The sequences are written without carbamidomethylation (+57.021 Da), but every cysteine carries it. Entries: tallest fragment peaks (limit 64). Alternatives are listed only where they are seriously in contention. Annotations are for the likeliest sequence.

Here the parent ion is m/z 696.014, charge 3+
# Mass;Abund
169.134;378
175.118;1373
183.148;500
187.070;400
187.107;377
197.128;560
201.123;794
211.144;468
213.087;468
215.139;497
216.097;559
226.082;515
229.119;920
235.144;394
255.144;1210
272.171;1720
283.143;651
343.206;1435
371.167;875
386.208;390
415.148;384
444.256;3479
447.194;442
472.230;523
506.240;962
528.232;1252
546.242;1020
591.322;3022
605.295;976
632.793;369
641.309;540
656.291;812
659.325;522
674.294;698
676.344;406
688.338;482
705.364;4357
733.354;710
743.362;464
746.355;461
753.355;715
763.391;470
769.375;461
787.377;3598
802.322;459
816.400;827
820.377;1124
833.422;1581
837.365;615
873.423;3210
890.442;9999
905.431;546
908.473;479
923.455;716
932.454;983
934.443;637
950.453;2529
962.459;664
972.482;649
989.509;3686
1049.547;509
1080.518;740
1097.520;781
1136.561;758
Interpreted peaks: y1 = 175.118 | int TL-18 = 197.128 | a2 = 201.123 | int TL = 215.139 | b2 = 229.119 | y2-17 = 255.144 | y2 = 272.171 | y3 = 343.206 | y4 = 444.256 | int GQNF = 447.194 | b5-18 = 528.232 | b5 = 546.242 | y5 = 591.322 | b6-18 = 641.309 | b6 = 659.325 | y6-17 = 688.338 | y6 = 705.364 | b7-18 = 769.375 | b7 = 787.377 | y7-17 = 816.400 | y7 = 833.422 | y8-17 = 873.423 | y8 = 890.442 | b8 = 950.453 | y9-17 = 972.482 | y9 = 989.509 | b9 = 1097.520
Candidates: {"IN[Deamidated]SETLQYFVGQNFTAPR": 0.98}
Modified residues: deamidation on N2; Formula: C94H140N24O30; Calculated monoisotopic mass: 2085.0167 Da; Bond coverage: 14 of 17; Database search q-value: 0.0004

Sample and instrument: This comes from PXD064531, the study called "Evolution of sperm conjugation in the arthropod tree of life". Experimental condition: organism: Cuerna striata; material: spermatostyles (pooled from several males); extract: SDS-PAGE gel slice, in-gel tryptic digest; fraction: gel slice 2. Enzyme used for proteolysis: trypsin. Data acquired on Orbitrap Fusion Lumos.